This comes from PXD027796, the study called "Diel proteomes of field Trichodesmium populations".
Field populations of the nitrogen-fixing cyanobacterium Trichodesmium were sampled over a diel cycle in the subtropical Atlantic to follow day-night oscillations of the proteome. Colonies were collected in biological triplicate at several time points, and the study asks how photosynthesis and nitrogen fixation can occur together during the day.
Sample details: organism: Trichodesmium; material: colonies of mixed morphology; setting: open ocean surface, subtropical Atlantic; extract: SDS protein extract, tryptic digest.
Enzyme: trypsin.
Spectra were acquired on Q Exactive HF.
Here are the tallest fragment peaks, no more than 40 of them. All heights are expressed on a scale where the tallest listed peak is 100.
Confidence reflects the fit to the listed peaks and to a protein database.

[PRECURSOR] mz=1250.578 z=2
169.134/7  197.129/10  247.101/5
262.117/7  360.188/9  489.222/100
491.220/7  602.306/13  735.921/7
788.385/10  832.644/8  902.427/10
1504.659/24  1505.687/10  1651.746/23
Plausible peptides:
1) NFDPVYLFDEGSTINWIPC(cam)GR - fairly high
Modifications: carbamidomethylation on C19
Monoisotopic mass: 2499.1529 Da
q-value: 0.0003
Measured neutral mass: 2499.141 Da
Identified fragments: 489.22 is y(4), 602.31 is y(5), 788.39 is y(6), 902.43 is y(7), 1651.75 is y(14), 262.12 is b(2), 169.13 is internal PV-CO, 197.13 is internal PV, 360.19 is internal PVY